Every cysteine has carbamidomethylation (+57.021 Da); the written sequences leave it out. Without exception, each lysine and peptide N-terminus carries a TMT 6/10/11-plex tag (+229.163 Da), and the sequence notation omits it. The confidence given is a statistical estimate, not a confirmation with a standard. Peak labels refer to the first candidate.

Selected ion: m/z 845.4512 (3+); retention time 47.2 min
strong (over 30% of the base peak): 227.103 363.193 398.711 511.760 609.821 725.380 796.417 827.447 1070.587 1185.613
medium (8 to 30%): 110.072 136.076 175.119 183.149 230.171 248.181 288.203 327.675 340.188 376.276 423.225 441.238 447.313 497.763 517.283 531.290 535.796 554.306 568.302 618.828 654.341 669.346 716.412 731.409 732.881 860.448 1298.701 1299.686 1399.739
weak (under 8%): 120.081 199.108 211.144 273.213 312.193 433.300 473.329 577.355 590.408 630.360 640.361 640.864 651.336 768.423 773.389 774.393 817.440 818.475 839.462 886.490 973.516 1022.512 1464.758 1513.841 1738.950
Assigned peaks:
ion	m/z
y1 +R	175.12
y2 +I	288.20
y5 +GGE	531.29
y6 +V	630.36
y7 +T	731.41
y8 +E	860.45
y10 +PL	1070.59
y10++	535.80
y11 +D	1185.61
y12 +L	1298.70
y13 +T	1399.74
b3 +TAD	517.28
b4 +H	654.34
b4++	327.68
b5 +A	725.38
b5++	363.19
b6 +A	796.42
b6++	398.71
b8 +PE	1022.51
b8++	511.76
b9++ +I	568.30
b10++ +T	618.83
b12 +LD	1464.76
b12++	732.88
b10-H2O++	609.82
a6	768.42
internal PL-CO	183.15
internal PE-CO	199.11
internal PL	211.14
internal PE	227.10
internal PEI	340.19
internal PEIT	441.24
internal PEITLD	669.35
imm H	110.07
cleaved tag	230.17
Best hit: TADHAAPEITLDPLETVGGEIR
Assignment confidence: confident
PTMs: only the fixed ones
Calculated mass: 2533.3227 Da
Neutral mass: 2533.332 Da

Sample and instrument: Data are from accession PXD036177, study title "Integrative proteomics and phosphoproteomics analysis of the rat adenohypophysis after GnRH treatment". Source species: Rattus norvegicus. Peptides were produced with trypsin as the protease. The spectra come from Q Exactive HF, and fragmentation was by HCD.